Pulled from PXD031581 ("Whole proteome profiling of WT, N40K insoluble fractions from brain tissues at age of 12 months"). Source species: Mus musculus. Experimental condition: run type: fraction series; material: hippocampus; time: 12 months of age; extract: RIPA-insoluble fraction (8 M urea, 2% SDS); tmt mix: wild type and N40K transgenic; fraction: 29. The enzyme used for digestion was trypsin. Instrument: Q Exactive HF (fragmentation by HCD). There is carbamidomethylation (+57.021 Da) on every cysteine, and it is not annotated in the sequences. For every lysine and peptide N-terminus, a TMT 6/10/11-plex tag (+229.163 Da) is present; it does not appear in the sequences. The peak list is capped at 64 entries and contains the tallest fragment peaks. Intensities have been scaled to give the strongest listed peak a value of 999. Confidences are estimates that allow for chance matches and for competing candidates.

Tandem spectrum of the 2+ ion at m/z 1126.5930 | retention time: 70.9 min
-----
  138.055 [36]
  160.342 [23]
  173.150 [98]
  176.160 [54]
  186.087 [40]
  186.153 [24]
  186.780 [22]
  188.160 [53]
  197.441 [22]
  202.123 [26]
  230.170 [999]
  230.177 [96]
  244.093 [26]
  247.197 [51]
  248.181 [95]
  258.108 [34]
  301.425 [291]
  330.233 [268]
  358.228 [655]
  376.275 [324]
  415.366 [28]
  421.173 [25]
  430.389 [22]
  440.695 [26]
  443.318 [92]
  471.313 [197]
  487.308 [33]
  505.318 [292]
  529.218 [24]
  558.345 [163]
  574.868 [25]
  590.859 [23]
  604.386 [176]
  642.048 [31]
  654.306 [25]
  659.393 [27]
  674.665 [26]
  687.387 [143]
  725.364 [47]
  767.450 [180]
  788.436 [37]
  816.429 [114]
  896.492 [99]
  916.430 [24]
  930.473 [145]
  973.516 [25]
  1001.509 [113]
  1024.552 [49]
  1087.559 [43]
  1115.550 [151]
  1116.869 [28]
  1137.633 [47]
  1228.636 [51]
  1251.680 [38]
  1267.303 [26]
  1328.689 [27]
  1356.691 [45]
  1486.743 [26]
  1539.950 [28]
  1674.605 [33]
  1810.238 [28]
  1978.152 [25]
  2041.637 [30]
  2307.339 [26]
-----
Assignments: 186.087 = int(NA) | 230.170 = whole tag | 244.093 = int(EN) | 258.108 = int(QE) | 330.233 = a1 | 358.228 = b1 | 376.275 = y1 | 421.173 = int(QEY) | 443.318 = a2 | 471.313 = b2 | 487.308 = y2-H2O | 505.318 = y2 | 558.345 = b3 | 604.386 = y3 | 659.393 = a4 | 687.387 = b4 | 767.450 = y4 | 788.436 = a5 | 816.429 = b5 | 896.492 = y5 | 930.473 = b6 | 973.516 = a7 | 1001.509 = b7 | 1024.552 = y6 | 1087.559 = a8 | 1115.550 = b8 | 1137.633 = y7 | 1228.636 = b9 | 1251.680 = y8 | 1356.691 = b10
Potential peptides:
1) QLSEENANLQEYVEK	very strong, 99%
Formula: C92[13C]8H160N22[15N]2O34
Calculated mass: 2251.1738 Da
Mass error: -1.0 ppm
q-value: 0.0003
Protein: Microtubule-associated tumor suppressor candidate 2 homolog (Mtus2, Q3UHD3)
Protein positions: 1284-1298
Taxon: Mus musculus
Order not fixed by the main ion series: none